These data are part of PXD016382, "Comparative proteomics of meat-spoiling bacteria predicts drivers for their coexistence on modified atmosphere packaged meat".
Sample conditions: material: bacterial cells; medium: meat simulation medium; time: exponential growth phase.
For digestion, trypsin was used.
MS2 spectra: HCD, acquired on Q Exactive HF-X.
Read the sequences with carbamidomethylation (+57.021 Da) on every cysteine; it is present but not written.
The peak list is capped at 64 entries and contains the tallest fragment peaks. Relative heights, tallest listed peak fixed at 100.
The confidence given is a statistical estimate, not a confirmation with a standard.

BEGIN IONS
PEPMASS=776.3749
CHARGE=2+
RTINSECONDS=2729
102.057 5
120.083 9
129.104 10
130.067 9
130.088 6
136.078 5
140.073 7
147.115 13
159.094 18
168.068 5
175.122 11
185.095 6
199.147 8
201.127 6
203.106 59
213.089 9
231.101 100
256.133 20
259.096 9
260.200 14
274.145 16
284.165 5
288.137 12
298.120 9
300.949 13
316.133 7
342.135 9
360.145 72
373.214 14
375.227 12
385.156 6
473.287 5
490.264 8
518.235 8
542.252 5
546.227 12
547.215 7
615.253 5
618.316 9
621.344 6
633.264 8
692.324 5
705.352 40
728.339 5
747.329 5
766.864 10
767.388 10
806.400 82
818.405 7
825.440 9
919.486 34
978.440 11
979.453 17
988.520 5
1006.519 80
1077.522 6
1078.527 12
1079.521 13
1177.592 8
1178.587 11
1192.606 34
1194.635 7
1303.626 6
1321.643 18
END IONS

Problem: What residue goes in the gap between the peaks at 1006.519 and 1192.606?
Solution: A difference of 186.087 is observed; it matches tryptophan (W), residue mass 186.079.

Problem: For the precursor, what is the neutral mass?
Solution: Take the m/z, subtract 1.00728, multiply what remains by 2, and you get 1550.735 Da.

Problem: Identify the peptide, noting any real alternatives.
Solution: TEEWSITSQDDLK, probability 0.99

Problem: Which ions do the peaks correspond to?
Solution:
102.057 immonium E
129.104 y1-H2O
130.088 y1-NH3
147.115 y1
159.094 immonium W
201.127 internal-SI
203.106 a2
213.089 b2-H2O
231.101 b2
259.096 internal-EE
260.200 y2
288.137 internal-EW-CO
298.120 internal-EW-H2O
316.133 internal-EW
342.135 b3-H2O
360.145 b3
375.227 y3
518.235 a4
546.227 b4
615.253 b5-H2O
618.316 y5
633.264 b5
705.352 y6
728.339 b6-H2O
806.400 y7
919.486 y8
1006.519 y9
1192.606 y10
1303.626 y11-H2O
1321.643 y11

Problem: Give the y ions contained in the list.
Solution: y1, y2, y3, y5, y6, y7, y8, y9, y10 and y11.

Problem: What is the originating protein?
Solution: Alpha/beta hydrolase (CNY62_04730, A0A1D2LPD7, Brochothrix thermosphacta), residues 65 to 77; the same sequence is also encoded elsewhere (other genes: 1).